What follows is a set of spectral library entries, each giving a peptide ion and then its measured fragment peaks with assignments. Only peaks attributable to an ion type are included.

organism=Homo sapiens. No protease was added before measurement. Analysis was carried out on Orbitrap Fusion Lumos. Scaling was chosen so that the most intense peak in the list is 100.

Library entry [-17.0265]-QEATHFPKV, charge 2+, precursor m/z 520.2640
102.06=3 (imm E)
110.07=4 (imm H)
120.08=6 (imm F)
213.09=3 (a2)
241.08=2 (b2)
246.18=5 (y2)
302.14=3 (EAT internal)
314.19=4 (y5++)
343.24=14 (y3)
364.71=3 (y6++)
461.73=3 (b8++)
490.30=10 (y4)
511.26=3 (precursor-H2O++)
522.23=7 (a5)
550.23=25 (b5)
669.30=6 (a6)
697.30=34 (b6)
794.35=5 (b7)
799.45=3 (y7)
922.44=3 (b8)
1039.52=100 (precursor)
Confidence: 0.99

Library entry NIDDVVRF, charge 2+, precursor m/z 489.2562
120.08=14 (imm F)
166.09=14 (y1)
200.14=48 (a2)
201.12=8 (ID-CO internal)
228.14=7 (b2)
229.12=2 (ID internal)
322.19=3 (y2)
421.26=7 (y3)
520.33=12 (y4)
635.35=19 (y5)
750.38=100 (y6)
863.46=2 (y7)
Confidence: 0.99

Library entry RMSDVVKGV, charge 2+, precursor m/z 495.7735
104.05=1 (imm M)
175.11=4 (y2)
303.20=17 (y3)
402.27=1 (y4)
486.77=2 (precursor-H2O++)
490.21=15 (b4)
589.28=30 (b5)
660.35=22 (a6)
671.32=1 (b6-NH3)
688.35=90 (b6)
799.42=1 (b7-NH3)
816.44=17 (b7)
845.47=1 (a8)
855.45=10 (b8-H2O)
873.46=20 (b8)
990.54=100 (precursor)
Confidence: 0.99

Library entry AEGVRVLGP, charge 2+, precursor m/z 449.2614
102.06=4 (imm E)
116.07=13 (y1)
155.08=6 (y2-H2O)
173.09=50 (y2)
201.09=13 (b2)
258.11=3 (b3)
313.20=1 (GVR internal)
349.22=1 (y7++)
513.28=4 (b5)
541.35=8 (y5)
584.35=4 (a6)
612.35=5 (b6)
640.42=4 (y6)
697.44=100 (y7)
725.43=23 (b7)
754.46=2 (a8)
782.46=19 (b8)
808.47=4 (y8-H2O)
826.48=7 (y8)
Confidence: 0.99

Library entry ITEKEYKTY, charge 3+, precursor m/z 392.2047
102.06=6 (imm E)
136.08=54 (imm Y)
182.08=56 (y1)
187.14=11 (a2)
215.14=6 (b2)
265.12=16 (y2-H2O)
283.13=46 (y2)
403.20=9 (KEY-H2O internal)
411.23=23 (y3)
421.21=15 (KEY internal)
488.24=28 (TEKE internal)
549.31=27 (KEYK internal)
574.29=17 (y4)
685.32=12 (y5-H2O)
703.33=20 (y5)
813.42=8 (y6-H2O)
831.43=100 (y6)
942.46=35 (y7-H2O)
1043.51=45 (y8-H2O)
1061.52=43 (y8)
Confidence: 0.99

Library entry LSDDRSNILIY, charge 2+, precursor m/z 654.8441
136.08=2 (imm Y)
182.08=6 (y1)
199.18=3 (IL-CO internal)
227.18=3 (IL internal)
295.17=10 (y2)
760.36=2 (a7)
788.36=21 (b7)
873.45=23 (a8)
884.42=3 (b8-NH3)
901.44=71 (b8)
986.53=25 (a9)
996.52=2 (b9-H2O)
997.50=1 (b9-NH3)
1014.53=100 (b9)
1099.61=6 (a10)
1108.57=2 (y9)
1127.61=17 (b10)
1195.60=2 (y10)
Confidence: 0.99